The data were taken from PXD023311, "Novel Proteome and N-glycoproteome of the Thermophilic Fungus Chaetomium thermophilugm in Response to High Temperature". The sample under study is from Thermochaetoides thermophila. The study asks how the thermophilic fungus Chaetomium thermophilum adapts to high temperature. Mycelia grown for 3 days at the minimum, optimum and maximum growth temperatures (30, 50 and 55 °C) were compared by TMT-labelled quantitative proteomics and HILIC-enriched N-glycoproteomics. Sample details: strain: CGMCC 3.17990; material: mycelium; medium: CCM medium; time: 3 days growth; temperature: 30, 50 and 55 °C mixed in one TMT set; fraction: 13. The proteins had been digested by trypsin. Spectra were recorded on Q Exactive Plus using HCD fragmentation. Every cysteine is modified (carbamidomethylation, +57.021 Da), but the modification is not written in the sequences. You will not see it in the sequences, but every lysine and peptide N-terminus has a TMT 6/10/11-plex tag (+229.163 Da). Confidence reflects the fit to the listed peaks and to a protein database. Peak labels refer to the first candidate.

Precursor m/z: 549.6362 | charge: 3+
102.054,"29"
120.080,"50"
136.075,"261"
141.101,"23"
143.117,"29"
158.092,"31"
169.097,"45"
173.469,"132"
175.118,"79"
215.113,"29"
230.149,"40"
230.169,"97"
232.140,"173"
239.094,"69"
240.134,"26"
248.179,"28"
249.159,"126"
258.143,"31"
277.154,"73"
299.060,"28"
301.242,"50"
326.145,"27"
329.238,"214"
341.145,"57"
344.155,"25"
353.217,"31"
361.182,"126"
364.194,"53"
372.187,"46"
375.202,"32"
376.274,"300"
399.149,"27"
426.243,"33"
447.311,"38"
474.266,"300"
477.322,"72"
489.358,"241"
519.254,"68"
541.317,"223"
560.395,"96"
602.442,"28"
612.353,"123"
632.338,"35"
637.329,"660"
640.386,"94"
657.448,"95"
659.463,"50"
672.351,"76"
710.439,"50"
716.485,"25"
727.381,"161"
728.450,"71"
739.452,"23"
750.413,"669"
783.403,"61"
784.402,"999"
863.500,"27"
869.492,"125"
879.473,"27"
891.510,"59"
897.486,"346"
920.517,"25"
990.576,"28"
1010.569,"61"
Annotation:
175.12	y1 +R
232.14	y2 +G
361.18	y3 +E
474.27	y4 +L
637.33	y5 +Y
750.41	y6 +L
863.50	y7 +I
920.52	y8 +G
329.24	b1 +V
541.32	b3 +PD
612.35	b4 +A
727.38	b5 +N[+0.9840]
784.40	b6 +G
897.49	b7 +I
1010.57	b8 +L
158.09	y1-NH3
215.11	y2-NH3
344.16	y3-NH3
879.47	b7-H2O
301.24	a1
869.49	a7
249.16	int(LY-CO)
277.15	int(LY)
399.15	int(PDAN[+0.9840])
102.05	E immonium
136.08	Y immonium
230.17	whole tag
Peptide matches: {"VPDAN[+0.9840]GILYLEGR": "99%"}
PTMs: deamidation on N5
Molecular formula: C71[13C]4H120N17[15N]O23
Monoisotopic mass: 1645.8878 Da
Cleavages seen: 11 of 12
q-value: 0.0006
Stretches of unproven order: P2-D3